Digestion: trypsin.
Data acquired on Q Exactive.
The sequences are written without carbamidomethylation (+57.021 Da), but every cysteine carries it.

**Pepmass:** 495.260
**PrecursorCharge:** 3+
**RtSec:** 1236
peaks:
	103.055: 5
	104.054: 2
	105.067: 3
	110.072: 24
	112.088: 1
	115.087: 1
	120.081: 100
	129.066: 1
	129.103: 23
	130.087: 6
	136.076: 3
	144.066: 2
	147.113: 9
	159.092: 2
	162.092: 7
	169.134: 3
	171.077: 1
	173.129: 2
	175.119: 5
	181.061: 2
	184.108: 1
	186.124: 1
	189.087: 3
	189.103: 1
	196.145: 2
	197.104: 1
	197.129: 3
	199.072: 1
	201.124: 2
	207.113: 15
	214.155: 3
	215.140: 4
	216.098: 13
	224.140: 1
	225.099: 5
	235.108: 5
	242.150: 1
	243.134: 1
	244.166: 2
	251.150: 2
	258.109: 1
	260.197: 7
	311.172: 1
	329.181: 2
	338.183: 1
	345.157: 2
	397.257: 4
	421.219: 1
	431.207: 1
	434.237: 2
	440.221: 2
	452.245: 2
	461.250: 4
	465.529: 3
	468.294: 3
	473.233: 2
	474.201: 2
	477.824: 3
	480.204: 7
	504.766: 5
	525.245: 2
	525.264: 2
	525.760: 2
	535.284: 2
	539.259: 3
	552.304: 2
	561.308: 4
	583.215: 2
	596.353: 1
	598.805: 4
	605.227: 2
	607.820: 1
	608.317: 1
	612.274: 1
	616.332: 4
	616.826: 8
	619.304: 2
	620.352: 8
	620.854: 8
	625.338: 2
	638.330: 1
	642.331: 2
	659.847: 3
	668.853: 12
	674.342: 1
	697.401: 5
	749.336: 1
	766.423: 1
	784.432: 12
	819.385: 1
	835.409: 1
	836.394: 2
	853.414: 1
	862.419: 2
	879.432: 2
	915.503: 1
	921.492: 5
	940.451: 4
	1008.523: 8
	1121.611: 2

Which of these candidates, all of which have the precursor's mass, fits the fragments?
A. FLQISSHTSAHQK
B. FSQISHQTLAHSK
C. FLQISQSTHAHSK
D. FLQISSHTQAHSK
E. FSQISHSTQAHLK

E - FSQISHSTQAHLK.

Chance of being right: 99%
Peak identities:
147.113 y1
260.197 y2
397.257 y3
468.294 y4
596.353 y5
697.401 y6
784.432 y7
921.492 y8
461.250 y8++
1008.523 y9
504.766 y9++
1121.611 y10
561.308 y10++
625.338 y11++
668.853 y12++
235.108 b2
129.103 y1-H2O
130.087 y1-NH3
766.423 y7-H2O
452.245 y8-H2O++
552.304 y10-H2O++
616.332 y11-H2O++
616.826 y11-NH3++
659.847 y12-H2O++
345.157 b3-H2O
207.113 a2
171.077 internal ST-H2O
173.129 internal IS-CO
189.087 internal ST
197.104 internal SH-CO
201.124 internal IS
214.155 internal QI-CO
216.098 internal SQ
225.099 internal SH
242.150 internal QI
251.150 internal HL
311.172 internal SQI-H2O
329.181 internal SQI
338.183 internal ISH
110.072 imm(H)
120.081 imm(F)